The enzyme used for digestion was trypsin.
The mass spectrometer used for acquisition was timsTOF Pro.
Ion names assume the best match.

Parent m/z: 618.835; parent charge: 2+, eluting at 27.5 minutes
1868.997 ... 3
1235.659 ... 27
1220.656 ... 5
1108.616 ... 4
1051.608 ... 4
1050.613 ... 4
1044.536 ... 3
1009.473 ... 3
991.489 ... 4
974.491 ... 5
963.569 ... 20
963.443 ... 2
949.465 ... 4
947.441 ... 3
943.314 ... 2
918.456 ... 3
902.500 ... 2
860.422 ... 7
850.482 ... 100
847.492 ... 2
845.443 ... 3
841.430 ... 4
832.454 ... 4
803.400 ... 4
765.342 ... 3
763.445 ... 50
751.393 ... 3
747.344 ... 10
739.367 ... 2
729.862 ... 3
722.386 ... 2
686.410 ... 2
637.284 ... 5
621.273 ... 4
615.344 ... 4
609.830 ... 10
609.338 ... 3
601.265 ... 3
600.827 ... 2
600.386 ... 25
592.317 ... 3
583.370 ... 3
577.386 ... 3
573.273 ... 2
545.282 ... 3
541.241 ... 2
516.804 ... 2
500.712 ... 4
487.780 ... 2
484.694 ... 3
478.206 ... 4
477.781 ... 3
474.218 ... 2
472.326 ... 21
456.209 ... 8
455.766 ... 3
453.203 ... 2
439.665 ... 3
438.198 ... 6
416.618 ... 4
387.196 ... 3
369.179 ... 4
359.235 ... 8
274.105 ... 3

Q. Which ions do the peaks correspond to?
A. 359.235 (y3+), 472.326 (y4+), 600.386 (y5+), 763.445 (y6+), 850.482 (y7+), 963.569 (y8+), 1050.613 (y9+), 274.105 (b3+), 474.218 (b5+), 637.284 (b6+), 765.342 (b7+), 516.804 (y9-H2O++), 369.179 (b4-H2O+), 456.209 (b5-H2O+), 747.344 (b7-H2O+), 860.422 (b8-H2O+), 974.491 (b9-NH3+), 1044.536 (b10-H2O+), 609.830 (prec-H2O++), 1051.608 (y9+ isotope)

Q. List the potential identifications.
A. EGSLSYQLLAR [confident]

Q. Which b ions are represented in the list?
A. b3, b5, b6 and b7.

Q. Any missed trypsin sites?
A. None present.

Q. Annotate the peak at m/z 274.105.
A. Identity of m/z 274.105: b3+ - the first 3 residues (EGS), charge 1+.